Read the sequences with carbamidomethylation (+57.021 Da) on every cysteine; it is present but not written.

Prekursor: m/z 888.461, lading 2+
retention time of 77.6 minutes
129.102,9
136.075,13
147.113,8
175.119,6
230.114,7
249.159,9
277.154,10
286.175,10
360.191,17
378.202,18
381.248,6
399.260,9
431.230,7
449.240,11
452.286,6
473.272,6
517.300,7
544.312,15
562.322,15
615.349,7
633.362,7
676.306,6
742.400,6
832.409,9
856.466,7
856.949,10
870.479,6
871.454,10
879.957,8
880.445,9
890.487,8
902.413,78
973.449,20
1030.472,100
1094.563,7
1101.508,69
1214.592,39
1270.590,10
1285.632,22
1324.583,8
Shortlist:
  LYTLALAGAPEQGAMNR	99%
Formula: C77H126N22O24S
Bonds covered: 9 of 16
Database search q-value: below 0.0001
Neutral mass: 1774.907 Da
Labelled peaks: [(136.08, "Imm-Y"), (175.12, "y_1"), (249.16, "a_2"), (277.15, "b_2"), (286.18, "internal-TLA"), (360.19, "b_3-H2O"), (378.20, "b_3"), (399.26, "internal-TLAL"), (449.24, "internal-YTLA"), (473.27, "b_4-H2O"), (544.31, "b_5-H2O"), (562.32, "b_5"), (902.41, "y_8"), (973.45, "y_9"), (1030.47, "y_10"), (1101.51, "y_11"), (1214.59, "y_12"), (1285.63, "y_13")]

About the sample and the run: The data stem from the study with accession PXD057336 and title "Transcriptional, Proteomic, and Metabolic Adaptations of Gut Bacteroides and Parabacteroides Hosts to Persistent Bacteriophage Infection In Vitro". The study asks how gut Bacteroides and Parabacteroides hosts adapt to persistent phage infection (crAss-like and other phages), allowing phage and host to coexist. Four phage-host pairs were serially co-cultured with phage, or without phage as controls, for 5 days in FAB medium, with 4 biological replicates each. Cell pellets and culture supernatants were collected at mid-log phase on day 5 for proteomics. Proteins were cut into peptides with trypsin. Fragmentation: HCD; instrument: Orbitrap Exploris 480.